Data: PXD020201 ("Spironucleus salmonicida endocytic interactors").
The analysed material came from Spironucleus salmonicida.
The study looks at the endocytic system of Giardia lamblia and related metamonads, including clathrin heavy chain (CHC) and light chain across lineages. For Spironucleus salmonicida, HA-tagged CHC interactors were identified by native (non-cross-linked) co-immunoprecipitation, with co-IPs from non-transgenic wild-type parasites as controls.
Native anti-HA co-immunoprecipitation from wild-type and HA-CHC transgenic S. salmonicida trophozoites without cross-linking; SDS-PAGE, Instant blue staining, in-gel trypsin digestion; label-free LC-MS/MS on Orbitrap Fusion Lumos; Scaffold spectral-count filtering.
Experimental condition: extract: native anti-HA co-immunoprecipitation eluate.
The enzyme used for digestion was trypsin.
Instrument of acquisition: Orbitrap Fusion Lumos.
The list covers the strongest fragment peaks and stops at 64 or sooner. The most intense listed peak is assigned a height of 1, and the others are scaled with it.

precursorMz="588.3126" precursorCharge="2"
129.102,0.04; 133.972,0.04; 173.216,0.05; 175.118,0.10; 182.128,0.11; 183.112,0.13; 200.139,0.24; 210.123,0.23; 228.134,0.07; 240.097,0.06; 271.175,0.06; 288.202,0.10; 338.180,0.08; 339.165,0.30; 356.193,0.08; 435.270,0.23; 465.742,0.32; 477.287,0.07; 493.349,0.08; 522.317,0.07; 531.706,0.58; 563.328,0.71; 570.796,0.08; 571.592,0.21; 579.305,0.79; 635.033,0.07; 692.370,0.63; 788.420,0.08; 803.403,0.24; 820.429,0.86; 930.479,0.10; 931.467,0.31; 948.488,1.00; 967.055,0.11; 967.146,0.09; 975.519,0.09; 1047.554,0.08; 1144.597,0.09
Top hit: QVQQEGAFIR (confidence 99%)
Mods: none
Calculated mass: 1174.6095 Da
Mass error: +1.0 ppm
Explained intensity: 76%
From protein: Kinesin-like protein (SS50377_10942, V6LYP1)
Protein's organism: Spironucleus salmonicida
Matched peaks: 175.118 y1 +R | 288.202 y2 +I | 435.270 y3 +F | 563.328 y5 +GA | 692.370 y6 +E | 820.429 y7 +Q | 948.488 y8 +Q | 1047.554 y9 +V | 228.134 b2 +QV | 356.193 b3 +Q | 271.175 y2-NH3 | 803.403 y7-NH3 | 930.479 y8-H2O | 931.467 y8-NH3 | 465.742 y8-H2O²⁺ | 210.123 b2-H2O | 338.180 b3-H2O | 339.165 b3-NH3 | 200.139 a2 | 579.305 p-H2O²⁺